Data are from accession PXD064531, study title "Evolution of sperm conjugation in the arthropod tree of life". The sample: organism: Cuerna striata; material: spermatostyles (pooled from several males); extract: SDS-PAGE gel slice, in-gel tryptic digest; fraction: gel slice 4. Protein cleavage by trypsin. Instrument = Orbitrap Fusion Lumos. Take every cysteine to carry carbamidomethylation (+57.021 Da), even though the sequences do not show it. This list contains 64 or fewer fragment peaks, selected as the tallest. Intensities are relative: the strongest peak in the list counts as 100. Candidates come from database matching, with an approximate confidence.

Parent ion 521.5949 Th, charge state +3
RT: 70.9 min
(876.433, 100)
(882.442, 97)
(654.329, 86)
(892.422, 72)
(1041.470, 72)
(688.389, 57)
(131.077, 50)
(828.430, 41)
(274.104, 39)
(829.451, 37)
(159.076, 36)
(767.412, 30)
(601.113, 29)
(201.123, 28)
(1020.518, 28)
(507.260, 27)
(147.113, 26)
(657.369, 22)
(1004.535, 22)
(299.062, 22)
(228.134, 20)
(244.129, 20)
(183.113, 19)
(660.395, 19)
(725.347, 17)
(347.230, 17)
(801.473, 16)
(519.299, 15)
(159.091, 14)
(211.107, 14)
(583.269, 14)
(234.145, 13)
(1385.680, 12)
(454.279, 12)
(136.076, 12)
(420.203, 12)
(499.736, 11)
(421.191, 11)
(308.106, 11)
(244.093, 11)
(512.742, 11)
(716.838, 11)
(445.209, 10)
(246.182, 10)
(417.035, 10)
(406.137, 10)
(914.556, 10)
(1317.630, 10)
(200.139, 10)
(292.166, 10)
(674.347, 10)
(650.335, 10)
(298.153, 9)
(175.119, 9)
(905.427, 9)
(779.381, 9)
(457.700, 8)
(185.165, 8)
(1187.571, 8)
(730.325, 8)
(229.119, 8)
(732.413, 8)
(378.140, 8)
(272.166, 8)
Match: LNEWKPEM[Oxidation]CLVK, probability 85% or LNEW[Oxidation]KPEMCLVK, probability 10%
The site of the modification is ambiguous.
Chemical formula: C69H111N17O20S2
Share of listed intensity explained: 27%
Protein match: Uncharacterized protein (g.21967, A0A1B6GLW6)
Assignments (first sequence): 147.113 = y1; 159.091 = imm W; 200.139 = a2; 211.107 = b2-NH3; 228.134 = b2; 246.182 = y2; 519.299 = y4; 654.329 = b5-NH3; 716.838 = y11-NH3++; 725.347 = y11++; 828.430 = y7-CH4SO; 892.422 = y7; 1020.518 = y8; 1317.630 = y10-H2O; 1385.680 = y11-CH4SO